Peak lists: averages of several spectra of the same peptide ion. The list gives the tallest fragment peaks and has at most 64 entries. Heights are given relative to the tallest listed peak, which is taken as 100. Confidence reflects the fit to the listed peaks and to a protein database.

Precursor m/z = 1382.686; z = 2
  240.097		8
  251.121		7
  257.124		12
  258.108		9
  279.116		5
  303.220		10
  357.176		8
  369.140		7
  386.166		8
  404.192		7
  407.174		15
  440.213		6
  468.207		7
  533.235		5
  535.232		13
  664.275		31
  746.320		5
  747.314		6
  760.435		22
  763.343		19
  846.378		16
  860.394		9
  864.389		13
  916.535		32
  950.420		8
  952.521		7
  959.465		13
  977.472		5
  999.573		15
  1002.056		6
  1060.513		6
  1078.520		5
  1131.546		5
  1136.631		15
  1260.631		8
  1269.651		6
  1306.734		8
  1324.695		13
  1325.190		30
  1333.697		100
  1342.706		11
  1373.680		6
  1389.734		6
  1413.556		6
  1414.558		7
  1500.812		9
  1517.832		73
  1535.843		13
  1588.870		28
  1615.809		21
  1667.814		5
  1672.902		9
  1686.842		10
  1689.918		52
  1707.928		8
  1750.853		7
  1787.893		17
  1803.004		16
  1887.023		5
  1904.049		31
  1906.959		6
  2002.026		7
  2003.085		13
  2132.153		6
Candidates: {"MFQQEVTITAPNGLHT(+79.97)RPAAQFVK": "near certain, 99%"}
Formula: C120H191N34O37PS; Explained intensity: 79%; Source protein: Phosphocarrier protein HPr (ptsH, P0AA04); Order not fixed by the main ion series: M1-F2, P11-H15, P18-K24
Annotated peaks: 240.10 is QE-H2O internal; 251.12 is a2; 257.12 is QQ internal; 258.11 is QE internal; 279.12 is b2; 357.18 is QEV internal; 386.17 is QQE internal; 404.19 is FQQ internal; 407.17 is b3; 533.24 is FQQE internal; 535.23 is b4; 664.28 is b5; 746.32 is b6-NH3; 760.44 is y7; 763.34 is b6; 846.38 is b7-H2O; 864.39 is b7; 916.54 is y8; 952.52 is y18-H3PO4(2+); 959.47 is b8-H2O; 977.47 is b8; 999.57 is y9-H3PO4; 1002.06 is y19-H3PO4(2+); 1060.51 is b9-H2O; 1078.52 is b9; 1131.55 is b10-H2O; 1136.63 is y10-H3PO4; 1260.63 is b23-H3PO4(2+); 1306.73 is y12-H3PO4; 1333.70 is precursor-H3PO4(2+); 1373.68 is precursor-H2O(2+); 1517.83 is y14-H3PO4; 1588.87 is y15-H3PO4; 1615.81 is y14; 1667.81 is b15; 1686.84 is y15; 1689.92 is y16-H3PO4; 1750.85 is b16-H3PO4; 1787.89 is y16; 1803.00 is y17-H3PO4; 1904.05 is y18-H3PO4; 1906.96 is b17-H3PO4; 2002.03 is y18; 2132.15 is y20-H3PO4

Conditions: Sample from Escherichia coli. These are HCD spectra.